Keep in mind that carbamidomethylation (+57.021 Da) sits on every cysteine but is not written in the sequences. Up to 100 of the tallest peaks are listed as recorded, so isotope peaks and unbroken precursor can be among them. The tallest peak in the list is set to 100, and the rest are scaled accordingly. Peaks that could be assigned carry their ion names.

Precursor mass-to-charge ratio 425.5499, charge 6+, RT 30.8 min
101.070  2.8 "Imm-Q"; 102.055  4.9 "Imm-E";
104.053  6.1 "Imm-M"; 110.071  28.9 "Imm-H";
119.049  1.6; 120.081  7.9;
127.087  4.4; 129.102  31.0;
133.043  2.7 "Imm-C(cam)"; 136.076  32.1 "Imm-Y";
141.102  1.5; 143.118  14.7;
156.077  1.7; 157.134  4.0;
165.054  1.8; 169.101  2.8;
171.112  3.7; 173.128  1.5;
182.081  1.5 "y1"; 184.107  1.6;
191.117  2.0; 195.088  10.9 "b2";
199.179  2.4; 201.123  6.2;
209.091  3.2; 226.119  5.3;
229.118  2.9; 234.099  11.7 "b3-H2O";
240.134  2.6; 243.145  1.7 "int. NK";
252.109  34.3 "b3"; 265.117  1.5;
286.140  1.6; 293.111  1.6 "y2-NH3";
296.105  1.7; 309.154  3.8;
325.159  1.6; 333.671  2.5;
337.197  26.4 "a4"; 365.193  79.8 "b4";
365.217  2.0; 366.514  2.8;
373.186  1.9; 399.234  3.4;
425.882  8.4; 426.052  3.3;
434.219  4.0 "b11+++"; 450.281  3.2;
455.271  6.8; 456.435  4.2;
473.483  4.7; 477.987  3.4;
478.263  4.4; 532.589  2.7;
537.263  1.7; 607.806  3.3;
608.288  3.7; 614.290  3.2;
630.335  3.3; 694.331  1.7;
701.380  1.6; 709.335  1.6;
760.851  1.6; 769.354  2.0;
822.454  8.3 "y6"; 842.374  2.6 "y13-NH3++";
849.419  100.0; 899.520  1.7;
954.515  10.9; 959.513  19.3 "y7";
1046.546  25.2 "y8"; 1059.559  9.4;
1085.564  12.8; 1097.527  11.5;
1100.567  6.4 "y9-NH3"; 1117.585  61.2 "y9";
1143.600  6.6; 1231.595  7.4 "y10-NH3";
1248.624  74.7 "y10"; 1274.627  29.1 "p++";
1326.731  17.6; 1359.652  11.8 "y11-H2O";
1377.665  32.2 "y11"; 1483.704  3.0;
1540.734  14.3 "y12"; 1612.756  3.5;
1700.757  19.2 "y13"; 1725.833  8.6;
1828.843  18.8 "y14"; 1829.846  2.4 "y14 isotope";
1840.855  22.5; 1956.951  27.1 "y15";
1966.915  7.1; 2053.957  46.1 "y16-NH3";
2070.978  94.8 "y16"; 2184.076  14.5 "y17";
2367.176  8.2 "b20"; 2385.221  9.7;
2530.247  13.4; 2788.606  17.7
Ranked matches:
1. HGGLINKKCYEMASHLRRSQY | 0.99
Mass error: -1.2 ppm | Explained intensity: 63% | Bond coverage: 15 of 20 | Taxon: Homo sapiens | Measured neutral mass: 2547.256 Da
Another precursor seems to contribute: LGLDLEEKEPGDHERAKST (5+, m/z 425.62): b2 (171.112), y10 (1097.527), y13 (1483.704), y14 (1612.756), y15 (1725.833), y16 (1840.855)

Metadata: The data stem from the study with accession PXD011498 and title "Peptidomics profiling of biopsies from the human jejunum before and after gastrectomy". Derived from Homo sapiens. Sample details: material: jejunum biopsy tissue; extract: peptides, guanidine HCl homogenate, acetonitrile precipitation, HLB solid phase extraction, reduced and alkylated. A protease was not used on the sample before the peptides were measured. The experiment used Q Exactive as its mass spectrometer.